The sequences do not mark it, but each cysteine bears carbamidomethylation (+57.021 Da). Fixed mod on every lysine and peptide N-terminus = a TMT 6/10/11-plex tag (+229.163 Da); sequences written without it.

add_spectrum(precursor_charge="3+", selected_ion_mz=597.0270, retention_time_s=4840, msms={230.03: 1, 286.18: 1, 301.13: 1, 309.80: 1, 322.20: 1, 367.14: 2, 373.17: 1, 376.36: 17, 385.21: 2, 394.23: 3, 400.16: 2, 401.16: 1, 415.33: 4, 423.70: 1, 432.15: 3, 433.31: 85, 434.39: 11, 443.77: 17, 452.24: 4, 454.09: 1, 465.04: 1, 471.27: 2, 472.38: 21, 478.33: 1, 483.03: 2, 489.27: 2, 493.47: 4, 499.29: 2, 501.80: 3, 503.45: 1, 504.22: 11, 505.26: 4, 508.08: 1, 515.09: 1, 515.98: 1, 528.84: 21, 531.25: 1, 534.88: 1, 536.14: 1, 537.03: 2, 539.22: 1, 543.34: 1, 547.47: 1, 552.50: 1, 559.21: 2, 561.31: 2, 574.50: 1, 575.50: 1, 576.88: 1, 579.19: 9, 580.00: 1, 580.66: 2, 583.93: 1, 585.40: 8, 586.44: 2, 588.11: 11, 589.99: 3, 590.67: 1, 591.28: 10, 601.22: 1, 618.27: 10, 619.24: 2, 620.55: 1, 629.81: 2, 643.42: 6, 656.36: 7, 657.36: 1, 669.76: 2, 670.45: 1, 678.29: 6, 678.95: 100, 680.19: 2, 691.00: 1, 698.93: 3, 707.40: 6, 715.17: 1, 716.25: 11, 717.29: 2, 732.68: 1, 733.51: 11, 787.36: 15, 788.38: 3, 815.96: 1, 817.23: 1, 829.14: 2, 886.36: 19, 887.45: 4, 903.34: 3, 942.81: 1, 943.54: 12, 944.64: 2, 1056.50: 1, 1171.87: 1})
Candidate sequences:
1. VTLLMVGLDNAGK [very strong, 99%]
Modifications: only the fixed ones | Calculated mass: 1788.0585 Da | Matched intensity: 73% | Bonds covered: 9 of 12 | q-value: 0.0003 | From protein: ADP-ribosylation factor-like protein 13B (ARL13B, Q3SXY8) | Residues: 22-34 | Organism: Homo sapiens | Observed mass: 1788.059 Da
Fragment assignments:
376.36 y1
433.31 y2
504.22 y3
618.27 y4
733.51 y5
367.14 y5^2
903.34 y7
452.24 y7^2
501.80 y8^2
656.36 b4
787.36 b5
943.54 b7
472.38 b7^2
528.84 b8^2
643.42 b10^2
678.95 b11^2
707.40 b12^2
716.25 y5-NH3
669.76 b11-H2O^2
886.36 y7-NH3 or b6
591.28 precursor-H2O^3
434.39 y2+i
505.26 y3+i
619.24 y4+i
657.36 b4+i
717.29 y5-NH3+i
788.38 b5+i
944.64 b7+i

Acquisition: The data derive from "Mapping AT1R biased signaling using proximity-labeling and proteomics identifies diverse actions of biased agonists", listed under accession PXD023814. Sample species: Homo sapiens. Recorded for this sample: material: cells (streptavidin-enriched proximity-labeled proteins); genotype: doxycycline-inducible AT1R-APEX overexpression; extract: biotin-streptavidin enrichment; method: TMT multiplexed labeling, Orbitrap. Digestion: trypsin. Acquired with CID fragmentation. MS2 resolution: low (0.5 m/z tolerance).